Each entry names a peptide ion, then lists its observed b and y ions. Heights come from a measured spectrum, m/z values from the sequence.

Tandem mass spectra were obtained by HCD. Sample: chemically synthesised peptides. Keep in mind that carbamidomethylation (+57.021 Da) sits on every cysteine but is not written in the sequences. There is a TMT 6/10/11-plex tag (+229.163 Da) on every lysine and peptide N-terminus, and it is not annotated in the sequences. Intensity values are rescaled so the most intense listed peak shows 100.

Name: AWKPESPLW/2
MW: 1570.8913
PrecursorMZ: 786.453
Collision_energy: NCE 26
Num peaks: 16
205.097 2 y1
301.207 12 b1
318.181 2 y2
415.234 17 y3
487.287 10 b2
502.266 7 y4
535.824 42 b5++
579.340 39 b6++
627.866 7 b7++
684.408 100 b8++
728.361 18 y6
844.545 37 b3
1070.640 9 b5
1085.619 9 y7
1157.672 19 b6
1271.699 11 y8

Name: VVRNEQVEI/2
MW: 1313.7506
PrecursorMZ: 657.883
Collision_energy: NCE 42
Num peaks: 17
132.102 14 y1
261.145 3 y2
329.239 35 b1
349.729 14 b4++
414.250 81 b5++
428.307 39 b2
478.280 100 b6++
488.271 3 y4
527.814 24 b7++
584.408 8 b3
592.335 34 b8++
827.494 21 b5
887.458 3 y7
955.552 18 b6
986.527 11 y8
1054.621 3 b7
1183.663 2 b8

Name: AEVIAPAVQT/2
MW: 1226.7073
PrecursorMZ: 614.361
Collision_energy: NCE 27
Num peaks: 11
248.124 14 y2
347.193 2 y3
430.250 3 b2
515.282 10 y5
529.318 10 b3
586.320 1 y6
642.402 30 b4
713.440 100 b5
810.492 2 b6
881.529 64 b7
980.598 55 b8

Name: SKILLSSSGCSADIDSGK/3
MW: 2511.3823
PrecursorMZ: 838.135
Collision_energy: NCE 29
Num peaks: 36
337.734 4 b2++
376.276 38 y1
394.276 21 b3++
433.297 25 y2
450.818 38 b4++
507.360 46 b5++
520.329 79 y3
550.876 33 b6++
594.392 21 b7++
635.356 88 y4
637.908 21 b8++
666.419 17 b9++
674.460 4 b2
746.434 42 b10++
748.440 50 y5
787.544 8 b3
789.950 38 b11++
825.468 21 b12++
863.467 58 y6
882.982 100 b13++
900.628 17 b4
934.504 33 y7
939.524 12 b14++
997.037 25 b15++
1013.712 12 b5
1021.536 33 y8
1100.744 8 b6
1181.567 8 y9
1187.776 8 b7
1238.588 12 y10
1274.808 4 b8
1325.620 8 y11
1331.830 8 b9
1412.652 8 y12
1499.685 12 y13
1612.769 4 y14

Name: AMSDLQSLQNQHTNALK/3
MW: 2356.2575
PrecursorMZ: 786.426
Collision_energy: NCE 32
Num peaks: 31
301.207 23 b1
376.276 92 y1
432.248 17 b2
456.777 51 y6++
489.360 53 y2
519.280 11 b3
520.806 6 y7++
560.397 51 y3
577.828 17 y8++
634.307 100 b4
641.857 9 y9++
674.440 98 y4
698.399 9 y10++
741.915 13 y11++
747.391 53 b5
791.896 28 b12++
842.420 26 b13++
862.486 15 y13++
875.449 57 b6
899.441 17 b14++
912.546 72 y6
934.960 19 b15++
962.481 53 b7
1029.036 6 y16++
1040.605 15 y7
1075.566 32 b8
1154.648 17 y8
1203.624 26 b9
1282.707 4 y9
1317.667 17 b10
1445.726 19 b11

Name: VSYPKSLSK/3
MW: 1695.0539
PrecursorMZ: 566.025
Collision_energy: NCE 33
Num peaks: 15
329.239 74 b1
376.276 20 y1
416.271 22 b2
463.308 28 y2
510.845 3 y5++
517.326 35 b5++
559.371 100 y6++
560.842 21 b6++
576.392 13 y3
579.334 31 b3
617.384 21 b7++
640.903 23 y7++
660.900 9 b8++
663.424 17 y4
684.419 88 y8++